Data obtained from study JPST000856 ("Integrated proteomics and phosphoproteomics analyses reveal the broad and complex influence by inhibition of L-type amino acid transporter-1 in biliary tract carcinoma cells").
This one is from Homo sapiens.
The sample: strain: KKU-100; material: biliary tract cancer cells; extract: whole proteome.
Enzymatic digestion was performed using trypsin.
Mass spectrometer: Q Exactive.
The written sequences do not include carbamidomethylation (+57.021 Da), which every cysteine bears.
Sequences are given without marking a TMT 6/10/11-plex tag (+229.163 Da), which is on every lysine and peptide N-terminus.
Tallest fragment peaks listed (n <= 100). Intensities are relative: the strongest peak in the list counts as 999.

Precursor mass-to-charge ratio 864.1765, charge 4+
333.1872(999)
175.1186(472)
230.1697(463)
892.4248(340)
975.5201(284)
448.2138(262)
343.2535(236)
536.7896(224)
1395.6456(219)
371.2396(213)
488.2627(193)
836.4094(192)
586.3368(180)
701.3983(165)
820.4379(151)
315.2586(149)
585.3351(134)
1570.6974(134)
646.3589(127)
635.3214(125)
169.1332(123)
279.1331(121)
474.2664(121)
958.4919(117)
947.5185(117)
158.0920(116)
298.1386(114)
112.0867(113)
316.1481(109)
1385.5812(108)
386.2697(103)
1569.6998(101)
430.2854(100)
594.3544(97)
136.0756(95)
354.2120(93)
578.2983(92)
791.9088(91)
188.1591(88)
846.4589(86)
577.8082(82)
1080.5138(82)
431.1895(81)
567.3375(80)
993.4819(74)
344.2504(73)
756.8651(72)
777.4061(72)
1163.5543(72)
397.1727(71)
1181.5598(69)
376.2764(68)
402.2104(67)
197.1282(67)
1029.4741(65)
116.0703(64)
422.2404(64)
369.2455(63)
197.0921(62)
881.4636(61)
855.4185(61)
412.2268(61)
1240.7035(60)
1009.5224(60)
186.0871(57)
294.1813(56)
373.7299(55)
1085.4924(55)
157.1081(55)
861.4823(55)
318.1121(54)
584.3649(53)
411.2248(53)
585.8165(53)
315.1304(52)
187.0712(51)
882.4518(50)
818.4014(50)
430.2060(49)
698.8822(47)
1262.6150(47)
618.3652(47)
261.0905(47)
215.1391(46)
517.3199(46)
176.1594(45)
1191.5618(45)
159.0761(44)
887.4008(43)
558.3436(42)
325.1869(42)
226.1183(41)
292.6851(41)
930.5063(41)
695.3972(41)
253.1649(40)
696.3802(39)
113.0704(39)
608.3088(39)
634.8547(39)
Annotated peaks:
* 175.1186 = y1
* 371.2396 = y3
* 584.3649 = y5
* 292.6851 = y5^2
* 577.8082 = y11^2
* 635.3214 = y12^2
* 756.8651 = y15^2
* 1029.4741 = y20^2
* 1191.5618 = y23^2
* 386.2697 = b1
* 861.4823 = b5
* 975.5201 = b6
* 488.2627 = b6^2
* 536.7896 = b7^2
* 634.8547 = b9^2
* 698.8822 = b10^2
* 791.9088 = b12^2
* 157.1081 = y1-H2O
* 158.0920 = y1-NH3
* 354.2120 = y3-NH3
* 567.3375 = y5-NH3
* 695.3972 = y6-NH3
* 412.2268 = y7-H2O^2
* 881.4636 = y8-NH3
* 1009.5224 = y10-NH3
* 594.3544 = b3-NH3
* 422.2404 = b5-H2O^2
* 958.4919 = b6-NH3
* 186.0871 = internal-GAG
* 294.1813 = internal-PPV
* 315.1304 = internal-QGE
* 318.1121 = internal-MEG
* 325.1869 = internal-PVQ
* 608.3088 = internal-PPVQGE
* 112.0867 = immonium R-NH3
* 136.0756 = immonium Y
* 230.1697 = cleaved tag
Leading candidate: RPQYSNPPVQGEVMEGADN[Deamidated]QGAGEQGRPVR (prob. 80%) / RPQYSNPPVQGEVMEGADNQ[Deamidated]GAGEQGRPVR (prob. 10%)
Species: Homo sapiens